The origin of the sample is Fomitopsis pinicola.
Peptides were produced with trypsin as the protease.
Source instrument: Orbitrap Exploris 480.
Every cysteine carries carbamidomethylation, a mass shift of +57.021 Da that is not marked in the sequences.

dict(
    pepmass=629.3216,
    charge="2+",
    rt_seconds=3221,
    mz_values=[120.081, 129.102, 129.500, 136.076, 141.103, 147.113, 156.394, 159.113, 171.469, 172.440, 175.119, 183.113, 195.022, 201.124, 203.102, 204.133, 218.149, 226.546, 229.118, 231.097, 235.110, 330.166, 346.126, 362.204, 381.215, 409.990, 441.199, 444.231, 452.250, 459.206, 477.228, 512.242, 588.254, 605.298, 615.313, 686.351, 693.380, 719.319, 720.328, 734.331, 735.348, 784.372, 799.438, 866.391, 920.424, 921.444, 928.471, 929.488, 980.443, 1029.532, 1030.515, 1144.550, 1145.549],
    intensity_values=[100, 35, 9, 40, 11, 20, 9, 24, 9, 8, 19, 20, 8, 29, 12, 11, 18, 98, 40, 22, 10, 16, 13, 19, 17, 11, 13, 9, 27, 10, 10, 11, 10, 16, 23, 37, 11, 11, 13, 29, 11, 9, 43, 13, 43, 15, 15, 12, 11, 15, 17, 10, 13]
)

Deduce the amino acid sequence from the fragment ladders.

The precursor has m/z 629.3216 and charge 2+, which gives a neutral mass of 1256.629 Da.

y ions read from the C-terminal end; the starting point is water plus a proton (19.018):
y1 147.113: +128.095 = K
y2 218.149: +71.036 = A
y3 381.215: +163.066 = Y
y4 452.250: +71.035 = A
y5 615.313: +163.063 = Y
y6 686.351: +71.038 = A
y7 799.438: +113.087 = L/I
y8 928.471: +129.033 = E
y9 1029.532: +101.061 = T
y10 1144.550: +115.018 = D
Subtracting the last y ion from MH+: 113.09 = L/I

Take a proton (1.007) as the start and read the b series from the N-terminus:
b2 229.118: +228.111 = a gap that fits D + L/I, or E + V, or M + P (order open)
b3 330.166: +101.048 = T
b4 459.206: +129.040 = E

The peptide that matches is IDTELAYAYAK, with a calculated mass of 1256.629 Da. Note that the steps do not separate L from I.

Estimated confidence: confident
Assigned peaks:
y1-H2O	129.102
imm Y	136.076
y1	147.113
a2	201.124
y2	218.149
b2	229.118
b3	330.166
internal-DTE	346.126
y3	381.215
b4-H2O	441.199
y4	452.250
b4	459.206
y5	615.313
y6	686.351
y7	799.438
y8	928.471
y9	1029.532
y10	1144.550
y10 M+1	1145.549